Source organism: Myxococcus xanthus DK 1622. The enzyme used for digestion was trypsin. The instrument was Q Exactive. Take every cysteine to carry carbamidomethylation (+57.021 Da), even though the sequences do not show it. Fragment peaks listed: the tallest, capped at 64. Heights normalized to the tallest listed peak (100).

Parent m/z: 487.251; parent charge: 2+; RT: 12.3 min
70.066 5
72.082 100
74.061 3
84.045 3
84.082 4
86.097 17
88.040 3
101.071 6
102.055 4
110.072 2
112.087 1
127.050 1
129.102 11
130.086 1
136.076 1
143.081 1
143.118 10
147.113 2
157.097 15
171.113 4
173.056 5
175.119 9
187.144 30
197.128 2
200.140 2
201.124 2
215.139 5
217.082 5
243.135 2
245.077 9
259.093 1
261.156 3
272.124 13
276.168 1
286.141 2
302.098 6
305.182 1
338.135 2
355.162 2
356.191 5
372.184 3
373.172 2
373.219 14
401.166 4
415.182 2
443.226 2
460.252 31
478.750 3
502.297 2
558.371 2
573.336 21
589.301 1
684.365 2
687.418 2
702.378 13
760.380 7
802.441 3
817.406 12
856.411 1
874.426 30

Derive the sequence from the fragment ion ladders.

Taking the precursor at m/z 487.251 with its charge of 2+, we get a neutral mass of 972.487 Da.

From a start of water plus a proton (19.018), the y ions read from the C-terminal end:
y1 175.119: +156.101 = R
y2 276.168: +101.049 = T
y3 373.219: +97.051 = P
y4 460.252: +87.033 = S
y5 573.336: +113.084 = L/I
y6 702.378: +129.042 = E
y7 817.406: +115.028 = D
y8 874.426: +57.020 = G
From the last y ion to the intact peptide (MH+): 99.07 = V

b series read N-terminus first; origin at a proton (1.007):
b? 157.097: +156.090 = a mass that would fit R, or G + V
b? 272.124: +115.027 = D
b? 401.166: +129.042 = E

The match is VGDELSPTR (calculated mass 972.488 Da). The steps do not tell L from I, so the letters chosen there are not shown by the ladders.

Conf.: high, 99%
Fragment matches: P immonium at 70.066; V immonium at 72.082; T immonium at 74.061; E-H2O immonium at 84.045; L/I immonium at 86.097; D immonium at 88.040; E immonium at 102.055; R-NH3 immonium at 112.087; a2 at 129.102; b2 at 157.097; internal-GD at 173.056; y1 at 175.119; internal-LS at 201.124; internal-EL-CO at 215.139; internal-DE-CO at 217.082; internal-EL at 243.135; internal-DE at 245.077; b3 at 272.124; y2 at 276.168; internal-SPT at 286.141; internal-GDE at 302.098; y3-NH3 at 356.191; a4 at 373.172; y3 at 373.219; b4 at 401.166; internal-GDEL at 415.182; y4-NH3 at 443.226; y4 at 460.252; y5 at 573.336; y6-H2O at 684.365; y6 at 702.378; y7 at 817.406; y8-H2O at 856.411; y8 at 874.426